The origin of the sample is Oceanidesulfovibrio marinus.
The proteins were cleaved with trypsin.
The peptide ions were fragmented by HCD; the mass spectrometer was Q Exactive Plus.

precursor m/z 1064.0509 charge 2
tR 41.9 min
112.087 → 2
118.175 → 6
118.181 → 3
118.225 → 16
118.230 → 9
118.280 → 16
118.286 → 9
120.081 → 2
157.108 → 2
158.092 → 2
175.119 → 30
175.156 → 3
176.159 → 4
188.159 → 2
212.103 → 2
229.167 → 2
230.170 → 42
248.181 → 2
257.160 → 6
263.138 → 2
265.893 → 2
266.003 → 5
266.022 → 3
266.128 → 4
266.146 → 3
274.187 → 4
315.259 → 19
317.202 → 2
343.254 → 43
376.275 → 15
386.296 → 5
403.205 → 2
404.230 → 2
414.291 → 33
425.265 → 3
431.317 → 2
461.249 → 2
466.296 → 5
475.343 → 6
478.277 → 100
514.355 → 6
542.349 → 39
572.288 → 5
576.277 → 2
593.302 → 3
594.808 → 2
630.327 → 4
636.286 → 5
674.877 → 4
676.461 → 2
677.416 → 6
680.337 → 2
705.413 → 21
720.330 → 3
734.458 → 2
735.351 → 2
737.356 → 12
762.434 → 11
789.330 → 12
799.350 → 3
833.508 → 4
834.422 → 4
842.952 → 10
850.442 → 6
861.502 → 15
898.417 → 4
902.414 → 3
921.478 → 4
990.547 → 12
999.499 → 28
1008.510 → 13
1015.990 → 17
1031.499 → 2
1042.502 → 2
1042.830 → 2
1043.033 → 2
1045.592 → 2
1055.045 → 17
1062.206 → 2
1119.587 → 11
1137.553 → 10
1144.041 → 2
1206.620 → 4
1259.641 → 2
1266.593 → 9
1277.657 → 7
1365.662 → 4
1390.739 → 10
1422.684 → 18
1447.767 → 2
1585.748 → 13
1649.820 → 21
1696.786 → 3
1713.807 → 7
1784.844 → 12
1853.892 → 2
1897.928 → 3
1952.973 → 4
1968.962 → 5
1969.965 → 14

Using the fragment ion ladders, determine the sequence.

The neutral mass of the precursor (m/z 1064.0509, 2+) is 2126.087 Da.

y ions in order from the C-terminus, measured from water plus a proton (19.018):
y1 175.119: +156.101 = R
y2 274.187: +99.068 = V
y4 478.277: +204.090 = maybe F + G; order not shown
y5 593.302: +115.025 = D
y6 680.337: +87.035 = S
y7 737.356: +57.019 = G
y8 850.442: +113.086 = L/I
y9 921.478: +71.036 = A
y10 1008.510: +87.032 = S
y11 1137.553: +129.043 = E
y12 1266.593: +129.040 = E
y13 1365.662: +99.069 = V
y14 1422.684: +57.022 = G
y15 1585.748: +163.064 = Y
y16 1713.807: +128.059 = Q
y17 1784.844: +71.037 = A
MH+ minus the last y ion: 342.25 = L/I with the terminal +229.16

b ladder from the N-terminus, baseline proton = 1.007:
b1 343.254: +342.247 = L/I with the terminal +229.16
b2 414.291: +71.037 = A
b3 542.349: +128.058 = Q
b4 705.413: +163.064 = Y
b5 762.434: +57.021 = G
b6 861.502: +99.068 = V
b7 990.547: +129.045 = E
b8 1119.587: +129.040 = E
b9 1206.620: +87.033 = S
b10 1277.657: +71.037 = A
b11 1390.739: +113.082 = L/I
b12 1447.767: +57.028 = G
b14 1649.820: +202.053 = maybe D + S; order not shown
b ion 1952.973: +303.153 = maybe F + R, or M(+15.99) + R; order not shown
Between the last b ion and the whole peptide (MH+ - H2O): 156.11 = R

Combined: (+229.16)-LAQYGVEESALGSD[204.090 Da]VR. These steps give only the mass of each gap. Leu and Ile weigh the same, so both are written L.

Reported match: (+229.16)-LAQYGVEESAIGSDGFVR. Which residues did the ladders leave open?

The gap of 204.090 is GF, calculated 204.090.
Peptide mass: 2126.085 Da (calculated).

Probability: 99%
Assignments:
| m/z | ion |
|---|---|
| 112.09 | immonium R-17 |
| 120.08 | immonium F |
| 157.11 | y1-18 |
| 158.09 | y1-17 |
| 175.12 | y1 |
| 230.17 | intact tag |
| 257.16 | y2-17 |
| 274.19 | y2 |
| 315.26 | a1 |
| 343.25 | b1 |
| 386.30 | a2 |
| 404.23 | y3-17 |
| 414.29 | b2 |
| 478.28 | y4 |
| 514.36 | a3 |
| 542.35 | b3 |
| 576.28 | y5-17 |
| 593.30 | y5 |
| 677.42 | a4 |
| 680.34 | y6 |
| 705.41 | b4 |
| 720.33 | y7-17 |
| 737.36 | y7 |
| 762.43 | b5 |
| 833.51 | a6 |
| 850.44 | y8 |
| 861.50 | b6 |
| 921.48 | y9 |
| 990.55 | b7 |
| 1008.51 | y10 |
| 1055.05 | precursor-18^2 |
| 1119.59 | b8 |
| 1137.55 | y11 |
| 1206.62 | b9 |
| 1259.64 | b10-18 |
| 1266.59 | y12 |
| 1277.66 | b10 |
| 1365.66 | y13 |
| 1390.74 | b11 |
| 1422.68 | y14 |
| 1447.77 | b12 |
| 1585.75 | y15 |
| 1649.82 | b14 |
| 1696.79 | y16-17 |
| 1713.81 | y16 |
| 1784.84 | y17 |
| 1952.97 | b17 |